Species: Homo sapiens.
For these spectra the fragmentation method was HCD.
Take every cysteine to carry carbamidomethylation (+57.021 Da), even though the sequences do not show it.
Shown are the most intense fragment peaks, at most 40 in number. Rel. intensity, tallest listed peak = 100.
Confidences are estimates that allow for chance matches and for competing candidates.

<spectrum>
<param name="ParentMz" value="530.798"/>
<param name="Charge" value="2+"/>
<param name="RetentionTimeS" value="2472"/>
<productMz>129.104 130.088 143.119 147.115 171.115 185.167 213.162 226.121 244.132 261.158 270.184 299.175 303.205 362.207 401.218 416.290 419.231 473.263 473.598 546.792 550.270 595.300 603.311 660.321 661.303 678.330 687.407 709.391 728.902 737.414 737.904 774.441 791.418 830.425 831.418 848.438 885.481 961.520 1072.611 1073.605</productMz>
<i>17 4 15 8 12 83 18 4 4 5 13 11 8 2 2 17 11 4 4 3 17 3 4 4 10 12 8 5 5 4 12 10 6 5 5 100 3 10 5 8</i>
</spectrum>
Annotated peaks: 147.115 = y1, 261.158 = y2, 362.207 = y3, 419.231 = y4, 550.270 = y5, 678.330 = y6, 791.418 = y7, 848.438 = y8, 961.520 = y9, 213.162 = b2, 270.184 = b3, 129.104 = y1-H2O, 130.088 = y1-NH3, 244.132 = y2-NH3, 401.218 = y4-H2O, 660.321 = y6-H2O, 661.303 = y6-NH3, 830.425 = y8-H2O, 831.418 = y8-NH3, 185.167 = a2, 143.119 = int. IG-CO, 171.115 = int. IG, 299.175 = int. GLQ
Putative peptide: VIGLQMGTNK 99%
PTMs: none
Chemical formula: C45H81N13O14S
Cleavages seen: 9 of 9
Residues the ladder does not order: none